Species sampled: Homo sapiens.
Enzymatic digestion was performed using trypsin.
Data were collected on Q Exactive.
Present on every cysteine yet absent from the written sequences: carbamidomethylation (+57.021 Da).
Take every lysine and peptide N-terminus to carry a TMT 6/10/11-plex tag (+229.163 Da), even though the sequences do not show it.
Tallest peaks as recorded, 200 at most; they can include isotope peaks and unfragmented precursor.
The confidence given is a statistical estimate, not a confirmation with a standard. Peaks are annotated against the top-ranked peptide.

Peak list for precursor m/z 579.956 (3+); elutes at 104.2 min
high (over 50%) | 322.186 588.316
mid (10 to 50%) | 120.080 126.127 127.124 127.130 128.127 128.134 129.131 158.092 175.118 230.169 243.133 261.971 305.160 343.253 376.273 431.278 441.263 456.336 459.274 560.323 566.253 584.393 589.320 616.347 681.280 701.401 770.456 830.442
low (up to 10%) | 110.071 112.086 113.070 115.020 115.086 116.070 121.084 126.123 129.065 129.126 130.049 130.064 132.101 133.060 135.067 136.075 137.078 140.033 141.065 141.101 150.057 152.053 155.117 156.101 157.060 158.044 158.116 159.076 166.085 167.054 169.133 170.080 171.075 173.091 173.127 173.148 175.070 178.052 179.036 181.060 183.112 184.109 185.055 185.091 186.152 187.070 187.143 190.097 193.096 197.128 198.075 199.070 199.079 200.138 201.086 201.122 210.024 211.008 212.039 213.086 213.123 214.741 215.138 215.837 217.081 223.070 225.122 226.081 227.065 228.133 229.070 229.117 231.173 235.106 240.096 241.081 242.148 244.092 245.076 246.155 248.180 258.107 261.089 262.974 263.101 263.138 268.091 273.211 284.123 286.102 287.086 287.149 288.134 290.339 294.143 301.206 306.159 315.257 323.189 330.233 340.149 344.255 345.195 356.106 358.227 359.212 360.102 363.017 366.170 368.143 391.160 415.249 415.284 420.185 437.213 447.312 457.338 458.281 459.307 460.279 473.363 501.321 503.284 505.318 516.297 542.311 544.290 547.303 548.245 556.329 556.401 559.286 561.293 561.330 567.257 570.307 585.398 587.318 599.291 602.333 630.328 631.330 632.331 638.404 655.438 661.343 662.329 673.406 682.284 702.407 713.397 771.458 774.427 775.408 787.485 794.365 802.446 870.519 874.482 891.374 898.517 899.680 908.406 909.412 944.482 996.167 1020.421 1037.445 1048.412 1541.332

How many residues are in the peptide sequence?
Its length is 13 residues.

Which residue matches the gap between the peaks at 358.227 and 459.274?
Measured gap 101.047 versus residue mass 101.048: a match to threonine (T).

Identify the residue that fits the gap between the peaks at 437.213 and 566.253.
A difference of 129.040 is observed; it matches glutamate (E), residue mass 129.043.

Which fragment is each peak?
112.086 immonium R-NH3 | 120.080 immonium F | 121.084 immonium F isotope | 126.123 tag reporter | 126.127 tag reporter | 127.124 tag reporter | 127.130 tag reporter | 128.127 tag reporter | 128.134 tag reporter | 129.126 tag reporter | 129.131 tag reporter | 141.065 internal GT-H2O | 158.092 y1-NH3 | 159.076 internal GT | 175.118 y1 | 200.138 internal NI-CO | 201.122 internal ID-CO | 215.138 internal Q(deam)I-CO | 217.081 internal DE-CO | 226.081 internal EN-H2O | 227.065 internal DE-H2O | 228.133 internal NI | 229.117 internal ID | 230.169 intact tag | 231.173 intact tag isotope | 235.106 internal DF-CO | 243.133 internal Q(deam)I | 244.092 internal EN | 245.076 internal DE | 263.101 internal DF | 273.211 a1 | 301.206 b1 | 305.160 y2-NH3 | 322.186 y2 | 323.189 y2 isotope | 330.233 a2 | 358.227 b2 | 360.102 internal DED | 420.185 y3-NH3 | 431.278 a3 | 437.213 y3 | 441.263 b3-H2O | 459.274 b3 | 460.279 b3 isotope | 548.245 y4-H2O | 560.323 a4 | 561.330 a4 isotope | 566.253 y4 | 567.257 y4 isotope | 570.307 b4-H2O | 588.316 b4 | 589.320 b4 isotope | 673.406 a5 | 681.280 y5 | 682.284 y5 isotope | 701.401 b5 | 702.407 b5 isotope | 794.365 y6 | 802.446 a6 | 830.442 b6 | 891.374 y7-NH3 | 908.406 y7 | 909.412 y7 isotope | 944.482 b7 | 1020.421 y8-NH3 | 1037.445 y8

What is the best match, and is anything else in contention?
1. AGTQ(deam)IENIDEDFR (0.99)

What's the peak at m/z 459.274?
That's b3 at m/z 459.274, in other words the first 3 residues (AGT), charge 1+.

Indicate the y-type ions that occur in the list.
y1, y2, y3, y4, y5, y6, y7 and y8.